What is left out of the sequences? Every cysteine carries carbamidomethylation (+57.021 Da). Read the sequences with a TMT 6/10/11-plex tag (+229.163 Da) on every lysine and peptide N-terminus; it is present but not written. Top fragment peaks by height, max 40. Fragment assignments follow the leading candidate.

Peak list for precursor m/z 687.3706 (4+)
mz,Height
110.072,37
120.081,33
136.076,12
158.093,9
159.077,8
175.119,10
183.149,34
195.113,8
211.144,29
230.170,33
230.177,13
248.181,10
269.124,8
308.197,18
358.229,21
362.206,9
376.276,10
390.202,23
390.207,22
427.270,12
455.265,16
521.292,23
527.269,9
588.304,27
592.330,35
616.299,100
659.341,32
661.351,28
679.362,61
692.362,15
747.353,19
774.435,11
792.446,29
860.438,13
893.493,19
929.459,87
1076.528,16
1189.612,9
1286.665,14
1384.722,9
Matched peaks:
immonium H	110.072
immonium F	120.081
immonium Y	136.076
y(1)-NH3	158.093
int(AS)	159.077
y(1)	175.119
int(LP-CO)	183.149
int(PP)	195.113
int(LP)	211.144
tag ion	230.170
int(LPP)	308.197
b(1)	358.229
y(3)	390.207
int(PPLF)	455.265
b(2)	521.292
y(4)	527.269
b(3)	592.330
b(4)-H2O	661.351
b(4)	679.362
y(12)^2+	692.362
y(6)	747.353
b(5)-H2O	774.435
b(5)	792.446
y(7)	860.438
b(6)	893.493
y(8)	929.459
y(9)	1076.528
y(10)	1189.612
y(11)	1286.665
Interpretation: QYASLTGTQALPPLFS[Dehydrated]LGYHQSR [90%]
Modifications: dehydration on S16
Chemical formula: C123[13C]4H193N32[15N]O35
Mass error: +3.3 ppm
Cleavages seen: 16 of 22
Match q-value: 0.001
Source protein: Neutral alpha-glucosidase AB (GANAB, Q14697)
Taxon: Homo sapiens
Stretches of unproven order: G7-L11, G18-Y19, Q21-S22

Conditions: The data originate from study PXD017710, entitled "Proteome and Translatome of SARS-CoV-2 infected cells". The sample was sourced from Homo sapiens. Sample details: run type: fraction series; material: cells; fraction: 8. The protein sample was treated with trypsin for digestion. Which instrument and fragmentation? Q Exactive HF and HCD.